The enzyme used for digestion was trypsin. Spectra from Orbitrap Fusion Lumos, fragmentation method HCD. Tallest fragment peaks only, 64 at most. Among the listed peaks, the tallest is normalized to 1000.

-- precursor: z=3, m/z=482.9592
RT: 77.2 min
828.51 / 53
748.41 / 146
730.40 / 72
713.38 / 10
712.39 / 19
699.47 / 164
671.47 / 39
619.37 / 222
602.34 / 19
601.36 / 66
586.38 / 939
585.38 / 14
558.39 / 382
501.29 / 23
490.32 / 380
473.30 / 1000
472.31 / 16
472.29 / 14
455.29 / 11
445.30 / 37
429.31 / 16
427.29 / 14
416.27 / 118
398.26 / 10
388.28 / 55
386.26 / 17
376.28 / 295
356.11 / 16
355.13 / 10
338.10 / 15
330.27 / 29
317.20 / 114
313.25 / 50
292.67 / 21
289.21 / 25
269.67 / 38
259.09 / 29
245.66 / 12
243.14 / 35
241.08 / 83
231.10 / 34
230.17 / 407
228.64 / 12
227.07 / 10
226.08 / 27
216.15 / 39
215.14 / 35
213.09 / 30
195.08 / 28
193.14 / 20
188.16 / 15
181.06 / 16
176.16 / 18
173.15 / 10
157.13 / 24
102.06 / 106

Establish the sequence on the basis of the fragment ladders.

At charge 3+, a precursor m/z of 482.9592 gives a neutral mass of 1445.856 Da.

Starting from water plus a proton (19.018), the y series reads from the C-terminus:
y1 376.28: +357.26 = K(+229.16)
y2 490.32: +114.04 = N
y3 619.37: +129.05 = E
y4 748.41: +129.04 = E
Gap from the last y ion to MH+: 698.45 = residues not identified by this step

Take a proton (1.007) as the start and read the b series from the N-terminus:
b1 317.20: +316.19 = S with the terminal +229.16
b2 416.27: +99.07 = V
b3 473.30: +57.03 = G
b4 586.38: +113.08 = L/I
b5 699.47: +113.09 = L/I
b6 828.51: +129.04 = E
Subtract the last b ion from the whole peptide (MH+, less water): 600.34 = residues not identified by this step

Peptide matched to the spectrum: [TMT6plex]-SVGLIEENK[TMT6plex], computed mass 1445.850 Da. The ladders do not distinguish L from I.

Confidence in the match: firm
Ion assignments: 376.28 = y1, 490.32 = y2, 245.66 = y2(2+), 619.37 = y3, 748.41 = y4, 317.20 = b1, 416.27 = b2, 473.30 = b3, 586.38 = b4, 699.47 = b5, 828.51 = b6, 472.31 = y2-H2O, 601.36 = y3-H2O, 602.34 = y3-NH3, 730.40 = y4-H2O, 398.26 = b2-H2O, 455.29 = b3-H2O, 289.21 = a1, 388.28 = a2, 445.30 = a3, 558.39 = a4, 671.47 = a5, 215.14 = int. IE-CO, 231.10 = int. EE-CO, 241.08 = int. EE-H2O, 243.14 = int. IE, 259.09 = int. EE, 102.06 = Imm-E, 230.17 = cleaved tag